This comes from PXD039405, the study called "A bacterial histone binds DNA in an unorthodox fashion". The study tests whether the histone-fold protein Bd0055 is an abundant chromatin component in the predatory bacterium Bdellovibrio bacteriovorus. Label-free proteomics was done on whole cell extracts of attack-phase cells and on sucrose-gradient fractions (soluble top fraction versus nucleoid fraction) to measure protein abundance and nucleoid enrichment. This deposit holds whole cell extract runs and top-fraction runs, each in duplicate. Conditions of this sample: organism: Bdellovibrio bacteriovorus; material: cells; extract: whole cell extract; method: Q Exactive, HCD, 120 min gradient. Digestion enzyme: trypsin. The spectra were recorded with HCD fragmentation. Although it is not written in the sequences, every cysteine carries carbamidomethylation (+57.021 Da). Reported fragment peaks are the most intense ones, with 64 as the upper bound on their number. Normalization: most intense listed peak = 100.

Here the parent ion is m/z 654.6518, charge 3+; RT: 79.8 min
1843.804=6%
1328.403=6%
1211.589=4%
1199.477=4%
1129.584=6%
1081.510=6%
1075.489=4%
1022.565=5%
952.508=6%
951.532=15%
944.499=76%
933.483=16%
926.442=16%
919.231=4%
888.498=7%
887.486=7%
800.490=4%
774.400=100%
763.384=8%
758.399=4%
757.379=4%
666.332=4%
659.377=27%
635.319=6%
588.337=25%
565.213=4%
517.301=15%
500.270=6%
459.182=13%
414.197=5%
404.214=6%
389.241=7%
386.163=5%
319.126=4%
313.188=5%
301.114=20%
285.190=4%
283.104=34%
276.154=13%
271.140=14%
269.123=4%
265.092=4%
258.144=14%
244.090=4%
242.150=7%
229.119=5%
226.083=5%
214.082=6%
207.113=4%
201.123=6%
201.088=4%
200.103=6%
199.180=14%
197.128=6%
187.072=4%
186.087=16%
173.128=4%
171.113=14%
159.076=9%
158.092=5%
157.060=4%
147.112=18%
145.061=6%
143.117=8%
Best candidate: GSSSISAENGQGIDAAQLEK
Confidence: near certain
Calculated mass: 1960.9338 Da
Share of listed intensity explained: 66%
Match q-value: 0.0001
Taxon: Bdellovibrio bacteriovorus
Precursor neutral mass: 1960.934 Da
Annotation:
1843.804=6% [none]
1328.403=6% [none]
1211.589=4% [none]
1199.477=4% [none]
1129.584=6% [y11]
1081.510=6% [none]
1075.489=4% [none]
1022.565=5% [none]
952.508=6% [none]
951.532=15% [none]
944.499=76% [y9]
933.483=16% [none]
926.442=16% [none]
919.231=4% [none]
888.498=7% [none]
887.486=7% [y8]
800.490=4% [none]
774.400=100% [y7]
763.384=8% [none]
758.399=4% [none]
757.379=4% [y7-NH3]
666.332=4% [none]
659.377=27% [y6]
635.319=6% [none]
588.337=25% [y5]
565.213=4% [none]
517.301=15% [y4]
500.270=6% [y4-NH3]
459.182=13% [none]
414.197=5% [b5-H2O]
404.214=6% [none]
389.241=7% [y3]
386.163=5% [none]
319.126=4% [b4]
313.188=5% [AQL internal]
301.114=20% [b4-H2O]
285.190=4% [none]
283.104=34% [none]
276.154=13% [y2]
271.140=14% [AAQ internal]
269.123=4% [none]
265.092=4% [none]
258.144=14% [y2-H2O]
244.090=4% [none]
242.150=7% [QL internal]
229.119=5% [ID internal]
226.083=5% [none]
214.082=6% [b3-H2O]
207.113=4% [none]
201.123=6% [SI internal]
201.088=4% [AE internal]
200.103=6% [AQ internal]
199.180=14% [none]
197.128=6% [none]
187.072=4% [DA internal]
186.087=16% [GQ internal]
173.128=4% [SI-CO internal]
171.113=14% [GI internal]
159.076=9% [SA internal]
158.092=5% [GQ-CO internal]
157.060=4% [none]
147.112=18% [y1]
145.061=6% [b2]
143.117=8% [GI-CO internal]